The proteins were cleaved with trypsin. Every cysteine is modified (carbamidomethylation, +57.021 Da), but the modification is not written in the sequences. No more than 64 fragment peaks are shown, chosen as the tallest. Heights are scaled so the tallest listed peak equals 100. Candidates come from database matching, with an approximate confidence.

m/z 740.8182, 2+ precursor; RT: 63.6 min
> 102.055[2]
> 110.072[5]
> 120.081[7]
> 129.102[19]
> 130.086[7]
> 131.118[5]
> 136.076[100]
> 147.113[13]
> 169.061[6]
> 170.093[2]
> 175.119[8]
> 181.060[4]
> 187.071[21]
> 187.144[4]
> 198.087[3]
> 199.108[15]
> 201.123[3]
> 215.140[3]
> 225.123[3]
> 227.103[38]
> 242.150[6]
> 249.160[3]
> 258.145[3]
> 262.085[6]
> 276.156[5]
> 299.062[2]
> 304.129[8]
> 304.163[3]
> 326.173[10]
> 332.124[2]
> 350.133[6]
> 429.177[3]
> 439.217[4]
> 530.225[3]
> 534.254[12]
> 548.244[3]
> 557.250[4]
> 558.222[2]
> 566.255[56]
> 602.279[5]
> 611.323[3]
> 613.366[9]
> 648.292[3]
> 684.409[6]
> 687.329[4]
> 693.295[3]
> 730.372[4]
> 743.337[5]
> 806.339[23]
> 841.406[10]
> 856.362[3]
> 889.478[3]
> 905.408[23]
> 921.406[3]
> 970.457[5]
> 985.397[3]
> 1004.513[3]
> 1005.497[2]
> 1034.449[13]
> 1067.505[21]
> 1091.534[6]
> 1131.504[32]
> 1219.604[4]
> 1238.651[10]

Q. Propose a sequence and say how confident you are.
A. EGYPEVGM(ox)YYEK, almost certain

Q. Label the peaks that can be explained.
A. 102.055 = a1, 129.102 = y1-18, 130.086 = y1-17, 136.076 = immonium Y, 147.113 = y1, 169.061 = b2-18, 187.071 = b2, 199.108 = internal PE-28, 227.103 = internal PE, 258.145 = y2-18, 276.156 = y2, 326.173 = internal PEV, 332.124 = b3-18, 350.133 = b3, 429.177 = b4-18, 439.217 = y3, 530.225 = internal PEVGM(ox), 534.254 = y9-64^2, 557.250 = y9-18^2, 558.222 = b5-18, 566.255 = y9^2, 602.279 = y4, 693.295 = internal PEVGM(ox)Y, 806.339 = y6, 841.406 = y7-64, 905.408 = y7, 970.457 = y8-64, 1034.449 = y8, 1067.505 = y9-64, 1131.504 = y9

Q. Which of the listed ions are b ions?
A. b2 and b3.

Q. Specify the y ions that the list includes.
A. y1, y2, y3, y4, y6, y7, y8 and y9.

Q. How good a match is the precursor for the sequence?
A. Theory gives m/z 740.8187; the error is then -0.6 ppm.